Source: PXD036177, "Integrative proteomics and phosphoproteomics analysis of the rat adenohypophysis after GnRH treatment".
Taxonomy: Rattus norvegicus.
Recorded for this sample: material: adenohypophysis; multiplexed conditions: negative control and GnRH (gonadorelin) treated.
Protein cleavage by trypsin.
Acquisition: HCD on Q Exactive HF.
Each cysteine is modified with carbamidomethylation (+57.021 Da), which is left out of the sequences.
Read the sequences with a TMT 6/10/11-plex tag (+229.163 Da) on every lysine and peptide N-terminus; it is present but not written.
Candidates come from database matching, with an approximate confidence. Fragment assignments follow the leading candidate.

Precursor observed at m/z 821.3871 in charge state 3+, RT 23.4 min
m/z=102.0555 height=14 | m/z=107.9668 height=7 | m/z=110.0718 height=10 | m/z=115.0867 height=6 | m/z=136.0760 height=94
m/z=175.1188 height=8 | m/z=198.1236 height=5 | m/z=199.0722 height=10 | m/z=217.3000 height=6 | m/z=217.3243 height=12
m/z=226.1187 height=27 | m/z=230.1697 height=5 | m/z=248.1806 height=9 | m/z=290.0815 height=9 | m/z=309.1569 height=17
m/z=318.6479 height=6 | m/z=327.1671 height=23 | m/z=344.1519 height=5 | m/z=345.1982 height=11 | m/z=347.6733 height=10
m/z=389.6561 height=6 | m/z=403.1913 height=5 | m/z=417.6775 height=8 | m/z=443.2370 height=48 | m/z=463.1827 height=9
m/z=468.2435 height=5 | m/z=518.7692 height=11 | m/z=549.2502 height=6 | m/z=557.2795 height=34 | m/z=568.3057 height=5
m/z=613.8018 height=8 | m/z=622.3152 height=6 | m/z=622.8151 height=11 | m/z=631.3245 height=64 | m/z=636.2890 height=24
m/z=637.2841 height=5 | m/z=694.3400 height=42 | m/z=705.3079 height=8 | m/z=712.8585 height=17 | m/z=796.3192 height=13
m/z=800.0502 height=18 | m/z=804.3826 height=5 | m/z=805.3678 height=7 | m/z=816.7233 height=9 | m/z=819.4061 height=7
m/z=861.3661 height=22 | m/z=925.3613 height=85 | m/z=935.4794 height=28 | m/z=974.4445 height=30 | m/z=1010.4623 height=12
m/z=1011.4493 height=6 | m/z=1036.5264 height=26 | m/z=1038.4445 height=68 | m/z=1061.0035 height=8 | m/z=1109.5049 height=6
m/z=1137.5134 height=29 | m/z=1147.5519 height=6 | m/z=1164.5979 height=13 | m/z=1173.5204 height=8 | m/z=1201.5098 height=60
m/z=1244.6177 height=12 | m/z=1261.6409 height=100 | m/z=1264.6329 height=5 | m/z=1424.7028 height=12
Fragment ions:
102.0555  immonium E
110.0718  immonium H
136.0760  immonium Y
175.1188  y1
198.1236  int(PQ-CO)
226.1187  int(PQ)
230.1697  tag ion
290.0815  int(CE)
309.1569  int(PQT-H2O)
327.1671  int(PQT)
345.1982  b1
347.6733  y6++
403.1913  y7-NH3++
443.2370  y4
468.2435  y8++
518.7692  y9++
549.2502  b3
557.2795  y5
568.3057  int(PQTIQ)
622.3152  y11-H2O++
622.8151  y11-NH3++
631.3245  y11++
636.2890  b4
694.3400  y6
712.8585  y12++
796.3192  b5
800.0502  precursor-CH4SO+++
805.3678  y7-NH3
861.3661  b6-CH4SO
925.3613  b6
935.4794  y8
974.4445  b7-CH4SO
1010.4623  b15++
1036.5264  y9
1038.4445  b7
1137.5134  b8-CH4SO
1147.5519  y10-NH3
1164.5979  y10
1173.5204  a8
1201.5098  b8
1244.6177  y11-NH3
1261.6409  y11
1424.7028  y12
Assignment: DM[+15.9949]GSCEIYPQTIQHNPNGR, 99%
Share of listed intensity explained: 87%
Bonds covered: 14 of 18
Observed mass: 2461.139 Da
Residues whose order the peaks leave open: M2-G3, I12-Q13, P16-G18